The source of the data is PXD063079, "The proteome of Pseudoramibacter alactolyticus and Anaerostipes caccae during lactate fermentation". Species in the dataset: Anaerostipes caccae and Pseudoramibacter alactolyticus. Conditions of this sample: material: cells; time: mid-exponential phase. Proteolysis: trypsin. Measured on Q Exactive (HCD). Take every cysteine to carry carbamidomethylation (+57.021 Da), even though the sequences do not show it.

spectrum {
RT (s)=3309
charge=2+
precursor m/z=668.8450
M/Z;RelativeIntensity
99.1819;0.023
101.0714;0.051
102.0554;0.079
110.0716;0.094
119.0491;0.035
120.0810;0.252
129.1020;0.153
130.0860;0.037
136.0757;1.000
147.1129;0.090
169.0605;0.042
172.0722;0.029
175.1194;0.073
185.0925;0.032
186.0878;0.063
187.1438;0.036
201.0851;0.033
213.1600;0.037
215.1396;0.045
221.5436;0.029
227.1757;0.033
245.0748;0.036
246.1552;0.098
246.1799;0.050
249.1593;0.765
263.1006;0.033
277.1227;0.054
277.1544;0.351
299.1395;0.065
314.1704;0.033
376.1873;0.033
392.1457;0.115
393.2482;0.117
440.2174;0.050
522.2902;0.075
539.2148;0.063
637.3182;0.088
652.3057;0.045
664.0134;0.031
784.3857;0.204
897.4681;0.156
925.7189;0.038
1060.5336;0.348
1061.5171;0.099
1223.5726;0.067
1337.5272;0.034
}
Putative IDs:
1. IYYLFDEFVK - 99%
Modifications: none; Mass error: +0.3 ppm; Share of listed intensity explained: 77%; Cleavages seen: 8 of 9; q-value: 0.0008; Protein match: UDP-N-acetylmuramate--L-alanine ligase (murC, E6MGN3); Organism: Pseudoramibacter alactolyticus; Order not shown by the fragments: I1-Y2
What each peak is: 136.0757 is imm. Y; 249.1593 is a2; 277.1544 is b2; 1060.5336 is y8; 120.0810 is imm. F; 784.3857 is y6; 897.4681 is y7; 129.1020 is y1-H2O; 393.2482 is y3; 392.1457 is internal FDE; 147.1129 is y1; 637.3182 is y5; 102.0554 is imm. E; 522.2902 is y4; 539.2148 is internal FDEF; 246.1799 is y2; 440.2174 is b3; 130.0860 is y1-NH3; 245.0748 is internal DE; 376.1873 is internal LFD; 263.1006 is internal FD